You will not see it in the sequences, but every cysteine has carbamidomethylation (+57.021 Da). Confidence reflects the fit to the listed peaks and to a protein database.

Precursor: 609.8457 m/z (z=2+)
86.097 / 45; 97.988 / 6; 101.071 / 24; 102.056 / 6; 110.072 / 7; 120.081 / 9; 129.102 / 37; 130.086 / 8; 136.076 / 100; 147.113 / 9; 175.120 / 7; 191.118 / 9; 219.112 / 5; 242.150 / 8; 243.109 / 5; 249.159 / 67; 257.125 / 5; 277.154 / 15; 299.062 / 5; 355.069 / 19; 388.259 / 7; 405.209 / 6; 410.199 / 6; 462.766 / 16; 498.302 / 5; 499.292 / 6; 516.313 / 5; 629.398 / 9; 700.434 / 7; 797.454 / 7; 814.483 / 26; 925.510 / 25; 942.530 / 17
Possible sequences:
#1 YLQNAIQQLK [secure]
Modifications: none
Chemical formula: C55H91N15O16
Precursor mass error: +0.0 ppm
Matched intensity: 82%
Bonds covered: 7 of 9
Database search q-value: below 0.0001
Explained peaks: 147.113 is y1; 388.259 is y3; 516.313 is y4; 629.398 is y5; 700.434 is y6; 814.483 is y7; 942.530 is y8; 277.154 is b2; 405.209 is b3; 129.102 is y1-H2O; 130.086 is y1-NH3; 498.302 is y4-H2O; 499.292 is y4-NH3; 797.454 is y7-NH3; 925.510 is y8-NH3; 249.159 is a2; 242.150 is internal LQ; 243.109 is internal QN; 257.125 is internal QQ; 86.097 is imm(L/I); 101.071 is imm(Q); 136.076 is imm(Y)

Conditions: Species of origin: Caenorhabditis elegans. Young adult worms sonicated in PTS buffer; biotinylated proteins enriched on streptavidin agarose; reduced, alkylated, trypsin digested, detergent removed, C18 desalted. The protease used was trypsin. Fragmentation by HCD; spectra measured on Q Exactive HF.